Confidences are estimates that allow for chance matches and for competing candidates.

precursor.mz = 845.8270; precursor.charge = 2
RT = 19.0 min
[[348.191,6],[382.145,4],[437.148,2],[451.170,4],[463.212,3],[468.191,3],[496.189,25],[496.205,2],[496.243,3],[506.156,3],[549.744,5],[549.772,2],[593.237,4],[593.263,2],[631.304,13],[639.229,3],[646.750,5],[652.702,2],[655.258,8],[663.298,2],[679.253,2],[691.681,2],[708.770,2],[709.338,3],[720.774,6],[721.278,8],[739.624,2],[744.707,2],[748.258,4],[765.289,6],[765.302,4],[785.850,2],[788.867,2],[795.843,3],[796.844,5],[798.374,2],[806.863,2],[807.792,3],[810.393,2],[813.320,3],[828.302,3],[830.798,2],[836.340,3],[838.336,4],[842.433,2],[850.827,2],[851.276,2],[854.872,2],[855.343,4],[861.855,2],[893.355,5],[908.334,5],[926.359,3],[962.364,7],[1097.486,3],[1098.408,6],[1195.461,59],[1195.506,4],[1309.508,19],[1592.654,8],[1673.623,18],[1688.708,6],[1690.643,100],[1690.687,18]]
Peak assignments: 348.191 [y3+], 382.145 [b3+], 463.212 [y4+], 468.191 [a4+], 496.189 [b4+], 593.237 [b5+], 631.304 [y6+], 646.750 [y12-NH3++], 655.258 [y12++], 720.774 [y13++], 721.278 [y13++ isotope], 748.258 [b7-NH3+], 765.289 [b7+], 796.844 [prec-H3PO4++], 893.355 [b8+], 908.334 [y8-H2O+], 926.359 [y8+], 962.364 [b9-H3PO4+], 1097.486 [y11-H3PO4+], 1098.408 [y10+], 1195.461 [y11+], 1309.508 [y12+], 1690.643 [prec+]
Putative peptide: SYMNPGDQS[Phospho]PADSNK (prob. 99%)
Modified residues: phosphorylation on S9 | Molecular formula: C65H100N19O30PS | Matched intensity: 67% | Bond coverage: 9 of 14

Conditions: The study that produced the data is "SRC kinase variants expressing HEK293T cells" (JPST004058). The biological source of the sample is Homo sapiens. Experimental condition: strain: HEK293T; material: cell lysate; extract: TiO2 phosphopeptide enrichment. The protein sample was treated with trypsin for digestion.